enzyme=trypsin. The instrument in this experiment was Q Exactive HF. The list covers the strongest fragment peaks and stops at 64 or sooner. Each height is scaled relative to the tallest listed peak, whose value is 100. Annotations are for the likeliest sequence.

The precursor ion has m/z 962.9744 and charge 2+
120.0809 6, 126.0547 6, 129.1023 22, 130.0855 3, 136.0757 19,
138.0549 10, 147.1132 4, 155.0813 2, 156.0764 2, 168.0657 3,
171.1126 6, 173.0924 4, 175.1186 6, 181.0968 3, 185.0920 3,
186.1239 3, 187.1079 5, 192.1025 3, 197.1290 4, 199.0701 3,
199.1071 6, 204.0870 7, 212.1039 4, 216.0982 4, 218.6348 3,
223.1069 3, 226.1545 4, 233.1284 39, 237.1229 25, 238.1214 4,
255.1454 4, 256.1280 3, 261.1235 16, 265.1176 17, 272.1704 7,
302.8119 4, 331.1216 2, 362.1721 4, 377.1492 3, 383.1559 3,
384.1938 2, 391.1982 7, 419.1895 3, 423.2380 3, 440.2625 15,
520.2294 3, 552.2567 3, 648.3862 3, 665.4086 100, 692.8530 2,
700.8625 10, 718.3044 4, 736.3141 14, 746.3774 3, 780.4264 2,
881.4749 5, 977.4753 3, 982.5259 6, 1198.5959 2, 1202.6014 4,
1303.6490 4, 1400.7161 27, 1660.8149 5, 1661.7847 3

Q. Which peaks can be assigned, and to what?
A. y1 at 175.1186; y2 at 272.1704; y4 at 440.2625; y6 at 665.4086; y7 at 780.4264; y8 at 881.4749; y9 at 982.5259; y11 at 1202.6014; y12 at 1303.6490; y13 at 1400.7161; y13^2 at 700.8625; y15 at 1660.8149; b2 at 265.1176; b3 at 362.1721; y2-17 at 255.1454; y4-17 at 423.2380; y6-17 at 648.3862; a2 at 237.1229; internal PT-28 at 171.1126; internal PT-18 at 181.0968; internal PT at 199.1071; internal PK at 226.1545; internal YP-28 at 233.1284; internal PTG at 256.1280; internal YP at 261.1235; internal YPTG at 419.1895; Imm-Y at 136.0757

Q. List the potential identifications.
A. TYPYPTGYTTDPKPAPR
Estimated confidence: high, 99%

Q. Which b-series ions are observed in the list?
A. b2 and b3.

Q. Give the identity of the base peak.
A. m/z 665.4086 is labelled y6, which refers to the last 6 residues (PKPAPR), charge 1+.